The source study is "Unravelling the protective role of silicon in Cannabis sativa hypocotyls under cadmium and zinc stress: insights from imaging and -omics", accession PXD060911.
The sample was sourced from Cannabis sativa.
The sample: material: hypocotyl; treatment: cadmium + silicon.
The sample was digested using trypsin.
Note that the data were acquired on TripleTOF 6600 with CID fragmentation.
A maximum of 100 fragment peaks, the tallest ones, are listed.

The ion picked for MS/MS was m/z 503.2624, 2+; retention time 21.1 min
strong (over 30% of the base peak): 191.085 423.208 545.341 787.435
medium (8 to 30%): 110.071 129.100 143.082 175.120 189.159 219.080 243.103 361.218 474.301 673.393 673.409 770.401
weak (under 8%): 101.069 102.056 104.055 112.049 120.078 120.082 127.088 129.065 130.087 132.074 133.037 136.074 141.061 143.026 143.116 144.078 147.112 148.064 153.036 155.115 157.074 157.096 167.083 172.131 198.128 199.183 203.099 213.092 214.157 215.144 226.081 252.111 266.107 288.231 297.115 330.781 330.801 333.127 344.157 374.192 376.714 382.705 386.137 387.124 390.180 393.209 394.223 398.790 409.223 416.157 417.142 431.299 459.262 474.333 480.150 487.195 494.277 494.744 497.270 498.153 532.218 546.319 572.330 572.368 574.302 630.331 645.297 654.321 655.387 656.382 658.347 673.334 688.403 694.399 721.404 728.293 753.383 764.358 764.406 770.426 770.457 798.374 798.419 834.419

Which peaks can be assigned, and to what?
| m/z | ion |
|---|---|
| 175.120 | y1 +R |
| 361.218 | y3 +SV |
| 474.301 | y4 +L |
| 545.341 | y5 +A |
| 673.393 | y6 +Q |
| 787.435 | y7 +N |
| 394.223 | y7++ |
| 219.080 | b2 +SM |
| 333.127 | b3 +N |
| 532.218 | b5 +QA |
| 645.297 | b6 +L |
| 655.387 | y6-H2O |
| 656.382 | y6-NH3 |
| 770.426 | y7-NH3 |
| 191.085 | a2 |
| 494.744 | prec-NH3++ |
| 101.069 | Imm-Q |
| 104.055 | Imm-M |

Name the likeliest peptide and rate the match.
SMNQALSVR
Assignment confidence: 99%